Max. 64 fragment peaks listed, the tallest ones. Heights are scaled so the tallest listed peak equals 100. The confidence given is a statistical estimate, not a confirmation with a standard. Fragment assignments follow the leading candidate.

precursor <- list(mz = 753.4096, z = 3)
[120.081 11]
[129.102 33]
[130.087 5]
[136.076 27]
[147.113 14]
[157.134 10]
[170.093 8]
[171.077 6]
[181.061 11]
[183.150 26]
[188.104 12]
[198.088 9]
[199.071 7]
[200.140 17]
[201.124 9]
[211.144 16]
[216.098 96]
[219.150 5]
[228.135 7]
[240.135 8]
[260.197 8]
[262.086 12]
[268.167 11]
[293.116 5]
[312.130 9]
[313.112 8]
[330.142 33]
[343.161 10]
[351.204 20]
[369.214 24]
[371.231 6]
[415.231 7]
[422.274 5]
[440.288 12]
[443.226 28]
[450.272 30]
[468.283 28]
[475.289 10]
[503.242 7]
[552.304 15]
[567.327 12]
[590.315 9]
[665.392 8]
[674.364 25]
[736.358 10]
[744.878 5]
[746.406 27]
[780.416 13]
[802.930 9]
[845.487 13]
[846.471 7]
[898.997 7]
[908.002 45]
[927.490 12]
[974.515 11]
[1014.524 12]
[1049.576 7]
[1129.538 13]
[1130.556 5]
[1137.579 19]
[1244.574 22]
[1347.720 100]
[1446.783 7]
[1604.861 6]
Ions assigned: y1-18 129.102 | y1-17 130.087 | immonium Y 136.076 | y1 147.113 | LP-28 internal 183.150 | a2 188.104 | b2-18 198.088 | b2-17 199.071 | AK internal 200.140 | TV internal 201.124 | LP internal 211.144 | b2 216.098 | NL internal 228.135 | PIG internal 268.167 | YE internal 293.116 | b3-18 312.130 | b3-17 313.112 | b3 330.142 | GVDA internal 343.161 | PIGT internal 369.214 | IGTV internal 371.231 | a4 415.231 | b4 443.226 | PIGTV internal 468.283 | y4 475.289 | y5 590.315 | y12^2 674.364 | y7 746.406 | y15^2 802.930 | y17-18^2 898.997 | y17^2 908.002 | y9 974.515 | y10 1137.579 | y12 1347.720 | y13 1446.783 | y15 1604.861
Call: NTNLPIGTVPIYEVGVDAKEK as its M+1 isotope
Probability correct: 0.90
Could also be: none
Formula: C101H165N25O33; Intensity explained: 70%; Bond coverage: 12 of 20; Order not shown by the fragments: N1-T2, P5-I6, G7-T8, P10-I11, E13-V14, G15-V16, A18-E20
Probable second peptide in the scan: NM[+15.9949]DDSFDIYEIK (2+, m/z 753.33): y2 260.197 | b2 262.086 | y4 552.304 | y5 665.392 | y6 780.416 | y7 927.490 | y9 1129.538 | y10 1244.574

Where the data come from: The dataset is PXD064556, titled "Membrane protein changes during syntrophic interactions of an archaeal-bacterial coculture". Species in the dataset: Nitratidesulfovibrio vulgaris str. Hildenborough and Methanococcus maripaludis S2. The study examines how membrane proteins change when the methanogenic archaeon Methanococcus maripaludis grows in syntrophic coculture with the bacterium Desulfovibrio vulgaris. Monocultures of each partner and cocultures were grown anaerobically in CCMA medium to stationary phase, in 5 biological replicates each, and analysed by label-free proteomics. Sample conditions: treatment: monoculture; material: whole cells; medium: CCMA medium, anaerobic, 37 °C; time: stationary phase. enzyme=trypsin. Fragmentation by HCD; spectra measured on Orbitrap Exploris 480.